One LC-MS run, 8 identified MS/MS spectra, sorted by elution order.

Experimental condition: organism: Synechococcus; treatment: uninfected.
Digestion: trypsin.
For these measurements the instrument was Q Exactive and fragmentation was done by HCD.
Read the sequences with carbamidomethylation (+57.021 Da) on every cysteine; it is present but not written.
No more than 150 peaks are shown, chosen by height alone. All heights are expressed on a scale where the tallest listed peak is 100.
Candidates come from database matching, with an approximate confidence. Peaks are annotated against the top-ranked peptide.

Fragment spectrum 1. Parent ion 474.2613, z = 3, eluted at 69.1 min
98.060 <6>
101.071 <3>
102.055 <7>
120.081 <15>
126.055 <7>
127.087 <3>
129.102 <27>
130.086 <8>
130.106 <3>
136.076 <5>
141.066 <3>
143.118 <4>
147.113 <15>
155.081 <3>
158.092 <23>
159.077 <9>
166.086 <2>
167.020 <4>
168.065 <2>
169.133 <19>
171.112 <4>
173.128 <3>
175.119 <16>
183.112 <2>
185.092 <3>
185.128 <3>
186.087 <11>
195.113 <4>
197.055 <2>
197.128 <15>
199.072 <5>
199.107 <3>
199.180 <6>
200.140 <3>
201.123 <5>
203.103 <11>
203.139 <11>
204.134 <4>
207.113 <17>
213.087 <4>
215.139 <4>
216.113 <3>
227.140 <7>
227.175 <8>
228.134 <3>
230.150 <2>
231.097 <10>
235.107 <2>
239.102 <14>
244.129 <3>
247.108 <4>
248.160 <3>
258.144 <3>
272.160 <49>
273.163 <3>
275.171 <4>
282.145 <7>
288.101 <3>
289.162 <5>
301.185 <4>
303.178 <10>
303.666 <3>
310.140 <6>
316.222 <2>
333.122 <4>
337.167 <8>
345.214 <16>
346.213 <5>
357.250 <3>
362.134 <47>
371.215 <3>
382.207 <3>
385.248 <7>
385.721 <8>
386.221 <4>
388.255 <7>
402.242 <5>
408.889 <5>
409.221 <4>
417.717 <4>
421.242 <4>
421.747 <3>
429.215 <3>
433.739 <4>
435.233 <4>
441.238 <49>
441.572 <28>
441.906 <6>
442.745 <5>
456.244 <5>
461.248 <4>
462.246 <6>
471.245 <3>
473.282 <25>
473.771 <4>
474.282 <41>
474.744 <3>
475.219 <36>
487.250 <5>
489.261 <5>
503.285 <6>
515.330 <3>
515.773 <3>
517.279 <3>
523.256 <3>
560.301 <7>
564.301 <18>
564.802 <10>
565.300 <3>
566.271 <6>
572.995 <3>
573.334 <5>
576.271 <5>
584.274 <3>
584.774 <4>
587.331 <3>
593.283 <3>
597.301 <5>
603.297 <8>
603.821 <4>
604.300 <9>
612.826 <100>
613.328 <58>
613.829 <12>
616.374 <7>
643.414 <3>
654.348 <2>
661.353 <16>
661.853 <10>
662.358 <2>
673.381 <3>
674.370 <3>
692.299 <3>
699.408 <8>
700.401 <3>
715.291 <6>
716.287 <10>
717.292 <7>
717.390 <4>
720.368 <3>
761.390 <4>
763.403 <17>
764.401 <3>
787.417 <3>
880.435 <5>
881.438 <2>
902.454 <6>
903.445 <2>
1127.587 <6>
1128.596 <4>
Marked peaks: 147.113 (y1) | 248.160 (y2) | 345.214 (y3) | 603.297 (y5) | 787.417 (y7) | 902.454 (y8) | 515.773 (y9++) | 1127.587 (y10) | 564.301 (y10++) | 612.826 (y11++) | 408.889 (y11+++) | 661.353 (y12++) | 441.238 (y12+++) | 197.128 (b2) | 129.102 (y1-H2O) | 130.086 (y1-NH3) | 230.150 (y2-H2O) | 456.244 (y4-H2O) | 603.821 (y11-H2O++) | 169.133 (a2) | 654.348 (int. PKDALE) | 102.055 (immonium E) | 130.106 (y1-H2O M+1) | 409.221 (y11+++ M+1) | 441.572 (y12+++ M+1) | 441.906 (y12+++ M+2) | 564.802 (y10++ M+1) | 565.300 (y10++ M+2) | 613.328 (y11++ M+1) | 613.829 (y11++ M+2) | 661.853 (y12++ M+1) | 662.358 (y12++ M+2) | 1128.596 (y10 M+1)
Match: VPPPKDALEEPTK
Posterior probability: 0.99
Alternatives: none close
Chemical formula: C64H105N15O21; Monoisotopic mass: 1419.7609 Da; Explained intensity: 38%; Bonds covered: 10 of 12

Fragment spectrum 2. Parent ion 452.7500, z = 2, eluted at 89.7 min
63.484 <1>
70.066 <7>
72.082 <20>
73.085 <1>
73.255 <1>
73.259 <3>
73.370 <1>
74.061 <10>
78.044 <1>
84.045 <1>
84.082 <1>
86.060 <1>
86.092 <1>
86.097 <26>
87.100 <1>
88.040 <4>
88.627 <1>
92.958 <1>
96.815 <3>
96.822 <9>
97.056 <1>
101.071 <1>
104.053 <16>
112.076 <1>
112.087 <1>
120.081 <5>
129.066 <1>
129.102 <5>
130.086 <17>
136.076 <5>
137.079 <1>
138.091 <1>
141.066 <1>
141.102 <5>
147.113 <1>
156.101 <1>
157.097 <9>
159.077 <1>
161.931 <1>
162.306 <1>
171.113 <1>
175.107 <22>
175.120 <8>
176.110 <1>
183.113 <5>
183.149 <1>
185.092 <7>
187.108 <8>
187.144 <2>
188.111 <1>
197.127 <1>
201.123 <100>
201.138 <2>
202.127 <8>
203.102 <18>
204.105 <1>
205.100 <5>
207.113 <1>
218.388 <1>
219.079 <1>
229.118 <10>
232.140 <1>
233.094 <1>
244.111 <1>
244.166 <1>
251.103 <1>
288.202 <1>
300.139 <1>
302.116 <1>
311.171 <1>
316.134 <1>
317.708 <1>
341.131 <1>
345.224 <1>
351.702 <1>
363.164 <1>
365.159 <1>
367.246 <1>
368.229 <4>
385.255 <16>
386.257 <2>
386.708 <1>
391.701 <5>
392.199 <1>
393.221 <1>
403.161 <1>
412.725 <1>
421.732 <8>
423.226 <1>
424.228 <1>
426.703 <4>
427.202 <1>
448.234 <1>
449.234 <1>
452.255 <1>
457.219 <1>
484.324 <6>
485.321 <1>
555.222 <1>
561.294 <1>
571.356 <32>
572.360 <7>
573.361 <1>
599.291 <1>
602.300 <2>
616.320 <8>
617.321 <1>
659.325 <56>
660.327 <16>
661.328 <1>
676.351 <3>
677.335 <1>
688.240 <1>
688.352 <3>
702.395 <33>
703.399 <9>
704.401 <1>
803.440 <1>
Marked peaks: 175.120 (y1) | 288.202 (y2) | 385.255 (y3) | 484.324 (y4) | 571.356 (y5) | 702.395 (y6) | 351.702 (y6++) | 803.440 (y7) | 203.102 (b2) | 367.246 (y3-H2O) | 368.229 (y3-NH3) | 393.221 (y7-H2O++) | 185.092 (b2-H2O) | 316.134 (b3-H2O) | 403.161 (b4-H2O) | 599.291 (b6-H2O) | 74.061 (a1) | 175.107 (a2) | 187.108 (int. SV) | 197.127 (int. VP) | 205.100 (int. TM-CO) | 219.079 (int. MS) | 233.094 (int. TM) | 70.066 (immonium P) | 72.082 (immonium V) | 86.097 (immonium L/I) | 104.053 (immonium M) | 112.087 (immonium R-NH3) | 73.085 (immonium V M+1) | 87.100 (immonium L/I M+1) | 176.110 (a2 M+1) | 188.111 (int. SV M+1) | 204.105 (b2 M+1) | 386.257 (y3 M+1) | 572.360 (y5 M+1) | 573.361 (y5 M+2) | 703.399 (y6 M+1) | 704.401 (y6 M+2)
Match: TTMSVPLR
Posterior probability: 0.99
Alternatives: none close
Chemical formula: C38H69N11O12S; Monoisotopic mass: 903.4848 Da; Explained intensity: 44%; Bonds covered: 7 of 7

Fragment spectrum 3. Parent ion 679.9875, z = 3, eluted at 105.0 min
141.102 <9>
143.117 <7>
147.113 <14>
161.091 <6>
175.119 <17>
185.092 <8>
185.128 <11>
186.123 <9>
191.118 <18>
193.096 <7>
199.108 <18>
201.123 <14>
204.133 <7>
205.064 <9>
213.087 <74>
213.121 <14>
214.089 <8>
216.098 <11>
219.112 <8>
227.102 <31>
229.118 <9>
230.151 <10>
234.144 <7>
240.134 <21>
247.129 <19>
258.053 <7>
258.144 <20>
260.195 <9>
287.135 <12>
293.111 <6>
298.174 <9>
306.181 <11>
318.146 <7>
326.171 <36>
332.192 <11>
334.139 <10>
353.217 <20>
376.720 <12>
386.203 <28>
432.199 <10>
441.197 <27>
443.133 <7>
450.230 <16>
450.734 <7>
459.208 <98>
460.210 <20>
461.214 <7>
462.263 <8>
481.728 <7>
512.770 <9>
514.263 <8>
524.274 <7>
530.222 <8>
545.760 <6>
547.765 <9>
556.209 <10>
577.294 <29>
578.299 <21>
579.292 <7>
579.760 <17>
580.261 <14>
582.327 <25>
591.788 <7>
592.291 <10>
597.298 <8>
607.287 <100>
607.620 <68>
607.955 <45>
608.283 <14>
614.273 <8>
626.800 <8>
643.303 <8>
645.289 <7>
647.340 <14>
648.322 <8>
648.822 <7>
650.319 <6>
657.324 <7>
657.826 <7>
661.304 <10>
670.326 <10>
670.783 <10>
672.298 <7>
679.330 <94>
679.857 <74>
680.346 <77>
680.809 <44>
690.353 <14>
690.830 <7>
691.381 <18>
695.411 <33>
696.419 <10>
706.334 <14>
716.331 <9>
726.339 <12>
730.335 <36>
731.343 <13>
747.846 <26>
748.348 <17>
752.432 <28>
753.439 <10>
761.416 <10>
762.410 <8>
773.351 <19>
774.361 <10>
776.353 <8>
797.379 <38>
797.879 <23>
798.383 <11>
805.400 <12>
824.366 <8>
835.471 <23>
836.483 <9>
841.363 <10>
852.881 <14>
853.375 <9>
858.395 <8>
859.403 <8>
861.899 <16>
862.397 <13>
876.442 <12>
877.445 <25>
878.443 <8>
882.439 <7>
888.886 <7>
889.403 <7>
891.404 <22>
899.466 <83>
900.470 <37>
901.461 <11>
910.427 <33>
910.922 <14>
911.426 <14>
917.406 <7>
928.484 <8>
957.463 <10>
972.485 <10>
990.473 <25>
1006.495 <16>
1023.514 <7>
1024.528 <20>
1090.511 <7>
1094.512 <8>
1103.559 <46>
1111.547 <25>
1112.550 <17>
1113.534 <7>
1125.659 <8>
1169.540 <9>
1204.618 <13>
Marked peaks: 147.113 (y1) | 332.192 (y3) | 730.335 (y7) | 858.395 (y8) | 957.463 (y9) | 1094.512 (y10) | 547.765 (y10++) | 597.298 (y11++) | 747.846 (y14++) | 797.379 (y15++) | 861.899 (y16++) | 910.427 (y17++) | 607.287 (y17+++) | 219.112 (b2) | 716.331 (b7) | 258.144 (y2-NH3) | 841.363 (y8-NH3) | 191.118 (a2) | 607.620 (y17+++ M+1) | 607.955 (y17+++ M+2) | 731.343 (y7 M+1) | 748.348 (y14++ M+1) | 797.879 (y15++ M+1) | 798.383 (y15++ M+2) | 859.403 (y8 M+1) | 862.397 (y16++ M+1) | 910.922 (y17++ M+1) | 911.426 (y17++ M+2)
Match: FAPEVDGEVHVQPGEDGQK
Posterior probability: 0.99
Alternatives: none close
Chemical formula: C88H132N24O32; Monoisotopic mass: 2036.9439 Da; Explained intensity: 23%; Bonds covered: 12 of 18

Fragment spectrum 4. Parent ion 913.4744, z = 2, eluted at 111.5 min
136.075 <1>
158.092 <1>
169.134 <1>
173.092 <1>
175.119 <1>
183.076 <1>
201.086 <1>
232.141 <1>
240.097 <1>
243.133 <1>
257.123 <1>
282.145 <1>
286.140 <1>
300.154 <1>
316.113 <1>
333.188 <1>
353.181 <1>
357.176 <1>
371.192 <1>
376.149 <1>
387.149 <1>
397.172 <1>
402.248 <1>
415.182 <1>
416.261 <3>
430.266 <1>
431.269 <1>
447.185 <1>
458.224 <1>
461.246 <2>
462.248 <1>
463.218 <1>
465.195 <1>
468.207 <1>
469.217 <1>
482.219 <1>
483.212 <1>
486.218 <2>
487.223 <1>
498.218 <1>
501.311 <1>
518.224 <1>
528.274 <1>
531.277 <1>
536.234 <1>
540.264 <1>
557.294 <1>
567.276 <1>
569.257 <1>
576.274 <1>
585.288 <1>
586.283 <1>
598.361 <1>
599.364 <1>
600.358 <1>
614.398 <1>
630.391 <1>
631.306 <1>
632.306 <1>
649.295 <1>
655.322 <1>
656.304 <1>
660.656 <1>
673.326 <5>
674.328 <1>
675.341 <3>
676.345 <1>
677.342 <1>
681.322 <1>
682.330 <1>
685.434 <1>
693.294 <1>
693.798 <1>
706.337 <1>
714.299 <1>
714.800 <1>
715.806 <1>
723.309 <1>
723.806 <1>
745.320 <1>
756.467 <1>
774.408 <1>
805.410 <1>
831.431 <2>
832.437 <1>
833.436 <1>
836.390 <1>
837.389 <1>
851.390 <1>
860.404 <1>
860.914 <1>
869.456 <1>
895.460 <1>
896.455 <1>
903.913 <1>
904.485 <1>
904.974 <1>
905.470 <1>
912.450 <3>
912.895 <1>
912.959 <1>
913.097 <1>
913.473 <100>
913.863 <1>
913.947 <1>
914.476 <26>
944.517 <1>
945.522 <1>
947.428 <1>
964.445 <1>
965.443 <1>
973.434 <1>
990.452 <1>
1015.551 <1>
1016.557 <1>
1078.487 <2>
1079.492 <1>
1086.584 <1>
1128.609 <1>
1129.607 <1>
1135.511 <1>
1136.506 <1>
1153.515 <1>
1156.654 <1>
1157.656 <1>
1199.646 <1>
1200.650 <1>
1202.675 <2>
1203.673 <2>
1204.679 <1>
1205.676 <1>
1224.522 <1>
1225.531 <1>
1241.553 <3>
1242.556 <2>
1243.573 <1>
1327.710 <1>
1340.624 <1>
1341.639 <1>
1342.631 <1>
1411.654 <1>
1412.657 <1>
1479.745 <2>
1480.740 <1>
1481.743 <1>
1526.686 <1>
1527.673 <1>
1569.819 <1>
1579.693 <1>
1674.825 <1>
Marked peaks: 175.119 (y1) | 402.248 (y3) | 501.311 (y4) | 614.398 (y5) | 685.434 (y6) | 756.467 (y7) | 1128.609 (y11) | 1199.646 (y12) | 1327.710 (y13) | 1569.819 (y15) | 257.123 (b2) | 158.092 (y1-NH3) | 240.097 (b2-NH3) | 353.181 (b3-NH3) | 482.219 (b4-NH3) | 681.322 (b6-NH3) | 851.390 (b8-H2O) | 904.485 (prec-H2O++) | 904.974 (prec-NH3++) | 913.473 (prec++) | 905.470 (prec-NH3++ M+1) | 1129.607 (y11 M+1) | 1200.650 (y12 M+1)
Match: QQLEQAGNNSAALVQVR
Posterior probability: 0.90
Alternatives: none close
Chemical formula: C75H128N26O27; Monoisotopic mass: 1824.9442 Da; Explained intensity: 51%; Bonds covered: 10 of 16

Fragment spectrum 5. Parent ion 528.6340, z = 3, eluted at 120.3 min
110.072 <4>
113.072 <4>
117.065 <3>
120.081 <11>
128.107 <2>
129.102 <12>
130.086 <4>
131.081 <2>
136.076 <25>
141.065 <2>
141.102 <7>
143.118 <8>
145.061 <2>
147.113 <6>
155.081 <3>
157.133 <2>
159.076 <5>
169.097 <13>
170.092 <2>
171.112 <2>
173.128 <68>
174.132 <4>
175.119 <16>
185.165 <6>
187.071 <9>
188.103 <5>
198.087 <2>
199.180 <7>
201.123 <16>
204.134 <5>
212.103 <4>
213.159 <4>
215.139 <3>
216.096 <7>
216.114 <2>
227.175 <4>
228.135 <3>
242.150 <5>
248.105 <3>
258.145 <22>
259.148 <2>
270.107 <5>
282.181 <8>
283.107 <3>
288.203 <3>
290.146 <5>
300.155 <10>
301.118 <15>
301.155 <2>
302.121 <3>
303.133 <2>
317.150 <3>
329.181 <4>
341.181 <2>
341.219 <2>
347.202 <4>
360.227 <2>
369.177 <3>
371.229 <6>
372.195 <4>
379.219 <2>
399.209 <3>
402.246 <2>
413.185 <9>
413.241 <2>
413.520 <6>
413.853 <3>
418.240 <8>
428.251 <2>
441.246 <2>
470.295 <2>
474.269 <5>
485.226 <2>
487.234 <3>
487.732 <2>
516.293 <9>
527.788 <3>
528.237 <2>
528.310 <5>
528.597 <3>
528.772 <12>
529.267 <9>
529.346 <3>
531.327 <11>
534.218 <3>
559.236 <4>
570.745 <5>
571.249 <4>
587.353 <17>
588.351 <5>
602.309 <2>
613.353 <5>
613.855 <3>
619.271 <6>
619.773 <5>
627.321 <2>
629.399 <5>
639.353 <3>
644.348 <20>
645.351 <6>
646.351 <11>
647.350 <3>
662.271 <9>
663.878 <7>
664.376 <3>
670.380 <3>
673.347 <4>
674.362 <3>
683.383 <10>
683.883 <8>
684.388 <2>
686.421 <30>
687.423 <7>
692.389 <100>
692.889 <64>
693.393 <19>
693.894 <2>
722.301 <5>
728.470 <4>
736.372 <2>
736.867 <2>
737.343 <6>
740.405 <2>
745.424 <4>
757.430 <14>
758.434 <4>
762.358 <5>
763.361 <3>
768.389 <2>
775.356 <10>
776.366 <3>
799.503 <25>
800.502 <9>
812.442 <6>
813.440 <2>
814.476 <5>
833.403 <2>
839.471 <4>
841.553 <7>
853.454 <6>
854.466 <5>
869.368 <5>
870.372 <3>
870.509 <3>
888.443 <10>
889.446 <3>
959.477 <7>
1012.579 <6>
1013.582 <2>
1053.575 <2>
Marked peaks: 175.119 (y1) | 347.202 (y3) | 418.240 (y4) | 531.327 (y5) | 646.351 (y6) | 745.424 (y7) | 1012.579 (y10) | 613.353 (y12++) | 663.878 (y13++) | 692.389 (y14++) | 201.123 (b2) | 258.145 (b3) | 740.405 (b8) | 839.471 (b9) | 1053.575 (b11) | 683.383 (y14-H2O++) | 341.181 (b4-H2O) | 173.128 (a2) | 198.087 (int. GTG-H2O) | 216.096 (int. GTG) | 300.155 (int. DLA) | 329.181 (int. LGTG) | 174.132 (a2 M+1) | 259.148 (b3 M+1) | 613.855 (y12++ M+1) | 647.350 (y6 M+1) | 664.376 (y13++ M+1) | 683.883 (y14-H2O++ M+1) | 684.388 (y14-H2O++ M+2) | 692.889 (y14++ M+1) | 693.393 (y14++ M+2) | 693.894 (y14++ M+3) | 1013.582 (y10 M+1)
Match: SLGTGRPAVVDLATAR
Posterior probability: 0.99
Alternatives: none close
Chemical formula: C67H118N22O22; Monoisotopic mass: 1582.8791 Da; Explained intensity: 41%; Bonds covered: 11 of 15

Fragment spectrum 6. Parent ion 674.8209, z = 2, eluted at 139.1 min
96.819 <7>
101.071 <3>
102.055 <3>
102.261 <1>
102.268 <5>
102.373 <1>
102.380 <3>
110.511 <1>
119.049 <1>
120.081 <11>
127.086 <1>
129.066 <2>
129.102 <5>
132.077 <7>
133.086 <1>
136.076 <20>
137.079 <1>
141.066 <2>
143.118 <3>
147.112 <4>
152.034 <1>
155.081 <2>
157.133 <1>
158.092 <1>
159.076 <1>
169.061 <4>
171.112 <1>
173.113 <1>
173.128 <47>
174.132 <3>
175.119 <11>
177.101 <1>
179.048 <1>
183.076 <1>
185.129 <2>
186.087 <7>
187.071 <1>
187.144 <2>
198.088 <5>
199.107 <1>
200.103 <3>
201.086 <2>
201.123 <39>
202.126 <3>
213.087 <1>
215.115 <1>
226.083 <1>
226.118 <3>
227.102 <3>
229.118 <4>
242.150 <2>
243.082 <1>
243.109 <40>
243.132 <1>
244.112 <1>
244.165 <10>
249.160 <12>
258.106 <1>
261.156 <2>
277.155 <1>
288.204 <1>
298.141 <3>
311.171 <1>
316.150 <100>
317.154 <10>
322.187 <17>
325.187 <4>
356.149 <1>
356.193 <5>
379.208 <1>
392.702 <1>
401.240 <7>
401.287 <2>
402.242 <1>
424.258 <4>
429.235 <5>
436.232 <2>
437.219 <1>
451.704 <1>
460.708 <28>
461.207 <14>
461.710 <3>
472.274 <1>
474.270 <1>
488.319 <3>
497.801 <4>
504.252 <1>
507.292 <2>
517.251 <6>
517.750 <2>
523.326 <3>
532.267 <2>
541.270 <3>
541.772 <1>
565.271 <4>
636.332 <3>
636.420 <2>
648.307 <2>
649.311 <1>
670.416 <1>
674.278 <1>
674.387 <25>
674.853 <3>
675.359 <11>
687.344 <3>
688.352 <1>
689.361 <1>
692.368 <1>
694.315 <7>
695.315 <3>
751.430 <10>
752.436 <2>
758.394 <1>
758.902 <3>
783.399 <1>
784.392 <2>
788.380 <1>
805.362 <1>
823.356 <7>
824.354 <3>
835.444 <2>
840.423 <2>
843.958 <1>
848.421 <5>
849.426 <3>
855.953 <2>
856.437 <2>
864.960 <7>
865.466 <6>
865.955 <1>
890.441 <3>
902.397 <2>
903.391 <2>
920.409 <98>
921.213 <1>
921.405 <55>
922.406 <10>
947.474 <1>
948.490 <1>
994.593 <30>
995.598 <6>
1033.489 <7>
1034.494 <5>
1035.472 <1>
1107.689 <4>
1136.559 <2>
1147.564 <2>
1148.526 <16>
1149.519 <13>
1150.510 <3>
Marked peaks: 175.119 (y1) | 322.187 (y2) | 436.232 (y3) | 565.271 (y4) | 694.315 (y5) | 823.356 (y6) | 920.409 (y7) | 460.708 (y7++) | 1033.489 (y8) | 517.251 (y8++) | 1148.526 (y9) | 201.123 (b2) | 316.150 (b3) | 429.235 (b4) | 158.092 (y1-NH3) | 902.397 (y7-H2O) | 903.391 (y7-NH3) | 451.704 (y7-H2O++) | 298.141 (b3-H2O) | 173.128 (a2) | 401.240 (a4) | 199.107 (int. PE-CO) | 227.102 (int. PE) | 229.118 (int. LD) | 102.055 (immonium E) | 120.081 (immonium F) | 174.132 (a2 M+1) | 202.126 (b2 M+1) | 317.154 (b3 M+1) | 402.242 (a4 M+1) | 461.207 (y7++ M+1) | 461.710 (y7++ M+2) | 517.750 (y8++ M+1) | 695.315 (y5 M+1) | 824.354 (y6 M+1) | 921.405 (y7 M+1) | 922.406 (y7 M+2) | 1034.494 (y8 M+1) | 1149.519 (y9 M+1)
Match: SLDLPEEENFR
Posterior probability: 0.99
Alternatives: none close
Chemical formula: C58H89N15O22; Monoisotopic mass: 1347.6307 Da; Explained intensity: 59%; Bonds covered: 9 of 10

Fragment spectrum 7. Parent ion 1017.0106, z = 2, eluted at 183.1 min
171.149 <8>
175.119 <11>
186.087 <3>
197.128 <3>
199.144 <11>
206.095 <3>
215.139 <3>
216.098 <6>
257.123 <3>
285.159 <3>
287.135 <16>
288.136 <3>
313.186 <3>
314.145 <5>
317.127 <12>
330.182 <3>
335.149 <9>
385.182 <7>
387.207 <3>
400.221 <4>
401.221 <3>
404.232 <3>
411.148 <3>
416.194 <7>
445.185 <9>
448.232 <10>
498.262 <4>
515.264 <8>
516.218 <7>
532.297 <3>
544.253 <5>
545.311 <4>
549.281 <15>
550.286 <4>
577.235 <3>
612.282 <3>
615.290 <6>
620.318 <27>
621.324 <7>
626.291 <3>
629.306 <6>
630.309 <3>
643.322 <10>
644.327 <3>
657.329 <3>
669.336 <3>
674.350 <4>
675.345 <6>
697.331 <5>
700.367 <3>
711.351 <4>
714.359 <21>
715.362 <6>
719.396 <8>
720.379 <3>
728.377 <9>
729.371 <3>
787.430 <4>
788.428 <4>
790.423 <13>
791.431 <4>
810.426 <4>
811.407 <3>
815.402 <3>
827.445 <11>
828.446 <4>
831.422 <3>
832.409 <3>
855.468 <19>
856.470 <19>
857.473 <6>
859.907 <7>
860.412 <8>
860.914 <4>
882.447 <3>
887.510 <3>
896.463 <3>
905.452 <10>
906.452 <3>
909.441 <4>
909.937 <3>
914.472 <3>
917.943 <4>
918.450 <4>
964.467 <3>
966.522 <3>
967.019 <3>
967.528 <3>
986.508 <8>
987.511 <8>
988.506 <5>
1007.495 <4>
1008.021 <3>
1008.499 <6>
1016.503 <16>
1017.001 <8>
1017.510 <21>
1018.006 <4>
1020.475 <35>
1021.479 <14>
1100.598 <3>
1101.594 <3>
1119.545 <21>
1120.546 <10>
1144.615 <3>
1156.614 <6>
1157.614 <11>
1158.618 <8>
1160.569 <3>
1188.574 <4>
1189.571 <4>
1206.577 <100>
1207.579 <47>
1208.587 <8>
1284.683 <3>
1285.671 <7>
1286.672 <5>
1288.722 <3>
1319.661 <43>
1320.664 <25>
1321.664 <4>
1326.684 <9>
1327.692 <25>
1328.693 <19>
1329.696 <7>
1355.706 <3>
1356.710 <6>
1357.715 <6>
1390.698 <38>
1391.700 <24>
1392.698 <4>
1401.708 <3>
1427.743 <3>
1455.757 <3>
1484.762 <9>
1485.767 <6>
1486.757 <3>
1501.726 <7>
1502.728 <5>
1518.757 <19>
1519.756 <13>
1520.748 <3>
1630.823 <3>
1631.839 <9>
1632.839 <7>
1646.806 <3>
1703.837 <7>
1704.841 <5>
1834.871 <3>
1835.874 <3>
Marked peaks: 175.119 (y1) | 335.149 (y2) | 448.232 (y3) | 549.281 (y4) | 620.318 (y5) | 790.423 (y7) | 905.452 (y8) | 1020.475 (y9) | 1119.545 (y10) | 1206.577 (y11) | 1319.661 (y12) | 1390.698 (y13) | 1518.757 (y14) | 1646.806 (y15) | 1703.837 (y16) | 1834.871 (y17) | 917.943 (y17++) | 199.144 (b2) | 330.182 (b3) | 387.207 (b4) | 515.264 (b5) | 643.322 (b6) | 714.359 (b7) | 827.445 (b8) | 914.472 (b9) | 1188.574 (y11-H2O) | 1501.726 (y14-NH3) | 815.402 (y15-NH3++) | 626.291 (b6-NH3) | 697.331 (b7-NH3) | 896.463 (b9-H2O) | 171.149 (a2) | 1008.499 (prec-NH3++) | 186.087 (int. GQ) | 197.128 (int. TL-H2O) | 215.139 (int. TL) | 257.123 (int. QQ) | 288.136 (int. VMG) | 313.186 (int. QAI) | 314.145 (int. GQQ) | 317.127 (int. MGQ) | 385.182 (int. GQQA) | 416.194 (int. VMGQ) | 445.185 (int. MGQQ) | 550.286 (y4 M+1) | 621.324 (y5 M+1) | 644.327 (b6 M+1) | 715.362 (b7 M+1) | 791.431 (y7 M+1) | 828.446 (b8 M+1) | 906.452 (y8 M+1) | 918.450 (y17++ M+1) | 1021.479 (y9 M+1) | 1120.546 (y10 M+1) | 1189.571 (y11-H2O M+1) | 1207.579 (y11 M+1) | 1208.587 (y11 M+2) | 1320.664 (y12 M+1) | 1321.664 (y12 M+2) | 1391.700 (y13 M+1) | 1392.698 (y13 M+2) | 1502.728 (y14-NH3 M+1) | 1519.756 (y14 M+1) | 1520.748 (y14 M+2) | 1704.841 (y16 M+1) | 1835.874 (y17 M+1)
Match: VVMGQQAISVDDAVATLCR
Posterior probability: 0.99
Alternatives: none close
Chemical formula: C84H145N25O29S2; Monoisotopic mass: 2032.0081 Da; Explained intensity: 60%; Bonds covered: 16 of 18
Probably mixed in: SQAIFGAAQGLMPGGVSSPVR (2+, m/z 1015.53): 216.098 (b2) | 287.135 (b3) | 400.221 (b4) | 675.345 (b7) | 855.468 (y9) | 986.508 (y10) | 1156.614 (y12) | 1355.706 (y14)

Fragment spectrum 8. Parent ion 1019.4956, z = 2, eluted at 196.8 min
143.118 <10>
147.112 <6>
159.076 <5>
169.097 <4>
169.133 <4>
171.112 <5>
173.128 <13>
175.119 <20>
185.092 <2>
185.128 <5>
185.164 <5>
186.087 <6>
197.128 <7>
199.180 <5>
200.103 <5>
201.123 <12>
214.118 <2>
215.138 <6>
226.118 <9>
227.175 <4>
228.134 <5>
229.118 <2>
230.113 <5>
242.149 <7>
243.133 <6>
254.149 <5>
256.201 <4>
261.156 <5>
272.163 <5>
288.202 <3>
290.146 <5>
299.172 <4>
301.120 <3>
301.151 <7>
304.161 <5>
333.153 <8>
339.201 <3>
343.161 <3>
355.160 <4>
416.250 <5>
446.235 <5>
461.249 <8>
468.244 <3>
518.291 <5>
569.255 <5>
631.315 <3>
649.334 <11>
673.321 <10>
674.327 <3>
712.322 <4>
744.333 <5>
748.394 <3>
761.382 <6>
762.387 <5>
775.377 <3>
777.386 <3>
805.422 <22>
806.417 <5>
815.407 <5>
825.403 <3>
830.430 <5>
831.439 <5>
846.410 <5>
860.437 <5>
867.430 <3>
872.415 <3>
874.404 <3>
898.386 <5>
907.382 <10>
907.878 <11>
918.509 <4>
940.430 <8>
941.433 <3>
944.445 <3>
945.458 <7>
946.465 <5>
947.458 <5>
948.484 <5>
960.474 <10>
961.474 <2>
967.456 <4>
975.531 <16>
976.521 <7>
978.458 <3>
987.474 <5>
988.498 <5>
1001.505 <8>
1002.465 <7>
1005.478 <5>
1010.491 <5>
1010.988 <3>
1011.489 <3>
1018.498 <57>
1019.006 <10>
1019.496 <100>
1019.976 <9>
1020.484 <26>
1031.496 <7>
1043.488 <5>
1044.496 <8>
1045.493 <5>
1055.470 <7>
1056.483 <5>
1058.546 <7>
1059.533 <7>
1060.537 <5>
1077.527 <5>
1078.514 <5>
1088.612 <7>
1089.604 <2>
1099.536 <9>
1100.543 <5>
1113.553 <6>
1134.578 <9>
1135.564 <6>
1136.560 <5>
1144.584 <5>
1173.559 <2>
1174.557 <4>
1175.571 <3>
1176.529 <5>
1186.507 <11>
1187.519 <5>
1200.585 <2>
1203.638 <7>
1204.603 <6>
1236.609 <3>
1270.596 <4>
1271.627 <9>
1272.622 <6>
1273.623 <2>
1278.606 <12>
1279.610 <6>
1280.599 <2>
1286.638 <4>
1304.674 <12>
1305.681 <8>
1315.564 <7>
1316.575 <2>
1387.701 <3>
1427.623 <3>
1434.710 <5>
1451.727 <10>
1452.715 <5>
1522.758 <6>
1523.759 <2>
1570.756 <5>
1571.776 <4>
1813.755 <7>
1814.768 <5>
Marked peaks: 175.119 (y1) | 304.161 (y2) | 518.291 (y4) | 649.334 (y5) | 805.422 (y7) | 918.509 (y8) | 975.531 (y9) | 1088.612 (y10) | 1203.638 (y11) | 1451.727 (y13) | 1522.758 (y14) | 201.123 (b2) | 272.163 (b3) | 254.149 (b3-H2O) | 569.255 (b6-H2O) | 1056.483 (b11-CH4SO) | 173.128 (a2) | 1010.491 (prec-H2O++) | 1019.496 (prec++) | 228.134 (int. GIG) | 1010.988 (prec-H2O++ M+1) | 1011.489 (prec-H2O++ M+2) | 1523.759 (y14 M+1)
Match: TVADEAM[Oxidation]TDLGIGVMTLER
Posterior probability: 0.99
Alternatives: none close
Chemical formula: C84H144N22O32S2; Monoisotopic mass: 2036.9758 Da; Explained intensity: 27%; Bonds covered: 13 of 18